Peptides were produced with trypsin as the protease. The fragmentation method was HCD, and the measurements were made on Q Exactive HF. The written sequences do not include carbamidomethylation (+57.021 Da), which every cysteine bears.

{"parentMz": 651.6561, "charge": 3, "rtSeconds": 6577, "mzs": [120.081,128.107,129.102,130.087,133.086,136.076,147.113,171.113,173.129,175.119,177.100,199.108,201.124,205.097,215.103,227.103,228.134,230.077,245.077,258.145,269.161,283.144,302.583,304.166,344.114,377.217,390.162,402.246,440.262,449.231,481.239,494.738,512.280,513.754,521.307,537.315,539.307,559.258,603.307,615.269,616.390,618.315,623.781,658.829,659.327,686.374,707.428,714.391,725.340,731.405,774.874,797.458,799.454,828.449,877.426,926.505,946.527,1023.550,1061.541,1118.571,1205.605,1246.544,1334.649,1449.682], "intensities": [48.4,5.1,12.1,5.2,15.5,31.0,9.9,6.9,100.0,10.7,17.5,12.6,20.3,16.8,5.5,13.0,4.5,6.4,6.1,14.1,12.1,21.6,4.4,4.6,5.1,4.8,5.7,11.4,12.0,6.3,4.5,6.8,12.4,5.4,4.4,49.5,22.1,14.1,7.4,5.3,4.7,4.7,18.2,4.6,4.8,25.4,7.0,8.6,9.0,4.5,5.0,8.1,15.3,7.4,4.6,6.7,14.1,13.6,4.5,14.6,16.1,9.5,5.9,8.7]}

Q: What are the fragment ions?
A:
  120.081 imm(F)
  171.113 IG internal
  173.129 a2
  175.119 y1
  177.100 GF-CO internal
  201.124 b2
  205.097 GF internal
  215.103 VD internal
  228.134 NI internal
  245.077 DE internal
  258.145 b3
  304.166 GFV internal
  402.246 y3
  539.307 y4
  603.307 y10²⁺
  686.374 y5
  725.340 y12²⁺
  774.874 y13²⁺
  799.454 y6
  946.527 y7
  1118.571 y9
  1205.605 y10
  1334.649 y11
  1449.682 y12

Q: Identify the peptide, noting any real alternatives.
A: SIGFVDESGDFLFHNIR, 99%

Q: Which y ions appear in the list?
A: y1, y3, y4, y5, y6, y7, y9, y10, y11, y12 and y13.